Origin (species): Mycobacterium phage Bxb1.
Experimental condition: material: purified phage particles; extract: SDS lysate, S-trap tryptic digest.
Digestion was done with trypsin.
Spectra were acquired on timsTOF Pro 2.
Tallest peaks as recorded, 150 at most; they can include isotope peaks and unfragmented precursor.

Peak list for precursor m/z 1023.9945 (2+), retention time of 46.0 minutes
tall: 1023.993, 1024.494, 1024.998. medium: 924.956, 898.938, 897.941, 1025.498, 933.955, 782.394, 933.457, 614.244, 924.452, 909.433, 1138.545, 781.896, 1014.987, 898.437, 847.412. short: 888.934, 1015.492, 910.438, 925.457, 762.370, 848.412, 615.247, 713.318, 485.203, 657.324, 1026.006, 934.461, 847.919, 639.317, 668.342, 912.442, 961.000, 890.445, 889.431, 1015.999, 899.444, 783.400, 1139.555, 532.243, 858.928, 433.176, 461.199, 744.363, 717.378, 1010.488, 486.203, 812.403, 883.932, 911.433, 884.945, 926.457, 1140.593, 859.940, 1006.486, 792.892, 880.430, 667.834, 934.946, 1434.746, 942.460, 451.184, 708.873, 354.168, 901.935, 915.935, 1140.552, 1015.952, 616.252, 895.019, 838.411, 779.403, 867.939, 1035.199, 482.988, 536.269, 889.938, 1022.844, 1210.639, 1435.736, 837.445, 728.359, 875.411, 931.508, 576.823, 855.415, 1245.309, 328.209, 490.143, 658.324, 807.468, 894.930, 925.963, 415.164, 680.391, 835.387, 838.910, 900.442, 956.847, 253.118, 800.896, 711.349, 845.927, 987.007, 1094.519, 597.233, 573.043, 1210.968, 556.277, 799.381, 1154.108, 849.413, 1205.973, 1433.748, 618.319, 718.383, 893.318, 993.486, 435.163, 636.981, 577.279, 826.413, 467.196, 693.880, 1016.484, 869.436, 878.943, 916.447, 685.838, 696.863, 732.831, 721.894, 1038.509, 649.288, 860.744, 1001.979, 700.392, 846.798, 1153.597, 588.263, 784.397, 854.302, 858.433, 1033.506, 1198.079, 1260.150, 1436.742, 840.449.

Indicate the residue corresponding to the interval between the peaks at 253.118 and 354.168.
With a residue mass of 101.048, threonine (T) matches the gap of 101.050.

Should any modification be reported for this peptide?
No, none to report.

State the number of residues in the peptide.
The peptide is 18 residues long.

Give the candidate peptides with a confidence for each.
SPEHPTLFTQPVVEMTAY [very high]

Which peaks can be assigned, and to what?
253.118 y_2, 354.168 y_3, 433.176 b_4-H2O, 451.184 b_4, 467.196 y_4-H2O, 485.203 y_4, 486.203 y_4 13C, 556.277 internal-PVVEM, 614.244 y_5, 615.247 y_5 13C, 616.252 y_5 13C2, 649.288 b_6, 657.324 internal-PVVEMT, 658.324 internal-PVVEMT 13C, 667.834 b_12(2+), 708.873 b_13-NH3(2+), 713.318 y_6, 717.378 b_13(2+), 744.363 b_7-H2O, 762.370 b_7, 781.896 b_14(2+), 782.394 b_14(2+) 13C, 838.411 b_15-H2O(2+), 838.910 b_15-H2O(2+) 13C, 847.412 b_15(2+), 847.919 b_15(2+) 13C, 858.433 y_15-H2O(2+), 858.928 y_15-NH3(2+), 888.934 b_16-H2O(2+), 889.431 b_16-H2O(2+) 13C, 889.938 b_16-H2O(2+) 13C2, 890.445 b_16-H2O(2+) 13C3, 897.941 b_16(2+), 898.437 b_16(2+) 13C, 898.938 b_16(2+) 13C2, 899.444 b_16(2+) 13C3, 909.433 b_8, 910.438 b_8 13C, 924.452 b_17-H2O(2+), 924.956 b_17-NH3(2+), 925.457 b_17-NH3(2+) 13C, 925.963 b_17-NH3(2+) 13C2, 926.457 b_17-NH3(2+) 13C3, 933.457 b_17(2+), 933.955 b_17(2+) 13C, 934.461 b_17(2+) 13C2, 1010.488 b_9, 1014.987 p-H2O(2+), 1015.492 p-H2O(2+) 13C, 1015.999 p-H2O(2+) 13C2, 1023.993 p(2+), 1024.494 p(2+) 13C, 1024.998 p(2+) 13C2, 1025.498 p(2+) 13C3, 1138.545 b_10, 1139.555 b_10 13C, 1140.552 b_10 13C2, 1433.748 b_13, 1434.746 b_13 13C

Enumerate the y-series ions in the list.
y2, y3, y4, y5 and y6.